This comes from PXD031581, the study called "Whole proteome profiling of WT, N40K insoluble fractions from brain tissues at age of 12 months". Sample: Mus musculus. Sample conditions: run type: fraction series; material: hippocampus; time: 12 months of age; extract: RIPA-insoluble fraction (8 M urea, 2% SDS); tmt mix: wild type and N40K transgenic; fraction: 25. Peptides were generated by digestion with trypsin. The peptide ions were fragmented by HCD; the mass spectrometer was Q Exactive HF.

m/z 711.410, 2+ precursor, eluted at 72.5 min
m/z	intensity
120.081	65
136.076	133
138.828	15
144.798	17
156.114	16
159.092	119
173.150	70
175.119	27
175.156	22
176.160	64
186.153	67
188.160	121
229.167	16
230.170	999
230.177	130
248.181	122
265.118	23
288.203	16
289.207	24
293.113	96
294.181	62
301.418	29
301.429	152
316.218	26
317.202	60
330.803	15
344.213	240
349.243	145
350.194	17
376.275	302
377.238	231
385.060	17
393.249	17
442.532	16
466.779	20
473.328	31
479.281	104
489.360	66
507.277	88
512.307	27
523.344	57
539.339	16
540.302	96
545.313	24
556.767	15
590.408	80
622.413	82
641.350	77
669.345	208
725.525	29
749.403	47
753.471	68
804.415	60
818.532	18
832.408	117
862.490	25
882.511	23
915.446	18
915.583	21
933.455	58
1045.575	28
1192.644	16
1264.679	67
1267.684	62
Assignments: 120.081 (immonium F) | 136.076 (immonium Y) | 230.170 (whole tag) | 349.243 (a1) | 376.275 (y1) | 377.238 (b1) | 489.360 (y2) | 512.307 (a2) | 540.302 (b2) | 590.408 (y3) | 641.350 (a3) | 669.345 (b3) | 753.471 (y4) | 804.415 (a4) | 832.408 (b4) | 882.511 (y5) | 915.446 (b5-H2O) | 933.455 (b5) | 1045.575 (y6)
First choice: [+229.1629]-FYEYTLK[+229.1629] [very strong, 99%]
Mods: a TMT 6/10/11-plex tag on the N-terminus and a TMT 6/10/11-plex tag on K7
Chemical formula: C64[13C]8H106N10[15N]2O17
Calculated monoisotopic mass: 1420.8008 Da
Cleavages seen: 6 of 6
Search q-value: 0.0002
Organism: Mus musculus
Residues whose order the peaks leave open: none